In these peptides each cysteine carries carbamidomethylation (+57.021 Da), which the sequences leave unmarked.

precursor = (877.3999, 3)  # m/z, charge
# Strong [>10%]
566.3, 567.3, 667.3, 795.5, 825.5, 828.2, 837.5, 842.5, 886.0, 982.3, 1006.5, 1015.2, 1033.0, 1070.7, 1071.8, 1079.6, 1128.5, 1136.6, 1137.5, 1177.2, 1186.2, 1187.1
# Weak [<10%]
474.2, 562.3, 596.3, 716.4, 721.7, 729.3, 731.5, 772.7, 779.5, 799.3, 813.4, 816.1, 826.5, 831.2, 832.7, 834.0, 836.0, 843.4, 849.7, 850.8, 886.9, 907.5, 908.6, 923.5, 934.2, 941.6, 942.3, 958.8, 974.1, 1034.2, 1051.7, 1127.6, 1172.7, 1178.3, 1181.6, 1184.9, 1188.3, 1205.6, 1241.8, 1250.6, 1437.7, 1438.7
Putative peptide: MQVDQEEPHVEEQQQQTPAENK(+8.01) - secure
Mods: a heavy SILAC label on K22
Monoisotopic mass: 2629.1806 Da
Cleavages seen: 14 of 21
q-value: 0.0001
Protein match: Heat shock 70 kDa protein 4 (HSPA4, P34932)
Protein's organism: Homo sapiens
Peaks accounted for:
y_5 566.3
y_6 667.3
y_7 795.5
y_8 923.5
y_9 1051.7
y_12 1437.7
y_14++ 837.5
y_15++ 886.0
y_17++ 1015.2
y_19++ 1136.6
y_20++ 1186.2
b_4 474.2
b_6 731.5
b_16++ 982.3
b_17++ 1033.0
b_20++ 1181.6
y_20-H2O++ 1177.2
y_5 isotope 567.3
y_12 isotope 1438.7

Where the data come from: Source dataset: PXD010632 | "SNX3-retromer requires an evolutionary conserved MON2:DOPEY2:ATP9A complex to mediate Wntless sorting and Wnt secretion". The sample comes from Homo sapiens. Digestion: trypsin. The peptide ions were fragmented by CID; the mass spectrometer was LTQ Orbitrap Velos. Fragments were measured at unit resolution, so match them within 0.5 m/z.